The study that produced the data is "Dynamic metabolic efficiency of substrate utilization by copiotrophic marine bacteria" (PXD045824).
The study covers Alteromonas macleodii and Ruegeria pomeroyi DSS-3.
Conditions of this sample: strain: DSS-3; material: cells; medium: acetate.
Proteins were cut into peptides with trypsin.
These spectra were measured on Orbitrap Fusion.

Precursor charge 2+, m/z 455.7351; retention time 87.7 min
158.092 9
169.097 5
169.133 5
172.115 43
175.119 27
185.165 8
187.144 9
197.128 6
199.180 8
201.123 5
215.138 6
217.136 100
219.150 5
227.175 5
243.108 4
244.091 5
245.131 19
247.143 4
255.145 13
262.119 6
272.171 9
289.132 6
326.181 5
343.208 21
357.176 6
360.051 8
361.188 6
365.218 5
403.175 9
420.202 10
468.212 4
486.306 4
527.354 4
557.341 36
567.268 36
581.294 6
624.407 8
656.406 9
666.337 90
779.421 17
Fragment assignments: 217.136 a2 | 666.337 y5 | 567.268 y4 | 175.119 y1 | 245.131 b2 | 779.421 y6 | 420.202 y3 | 158.092 y1-NH3 | 403.175 y3-NH3 | 289.132 y2-NH3 | 361.188 VFN internal | 262.119 FN internal | 219.150 VF-CO internal | 247.143 VF internal
ID: MIVFNMR
P(correct): 99%
Modifications: none; Theoretical neutral mass: 909.4565 Da; Precursor error: -0.9 ppm; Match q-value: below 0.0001; Source protein: Metallo-beta-lactamase domain-containing protein (SPO2743, Q5LPV6); Protein positions: 96-102; Protein's organism: Ruegeria pomeroyi; Order not fixed by the main ion series: N5-M6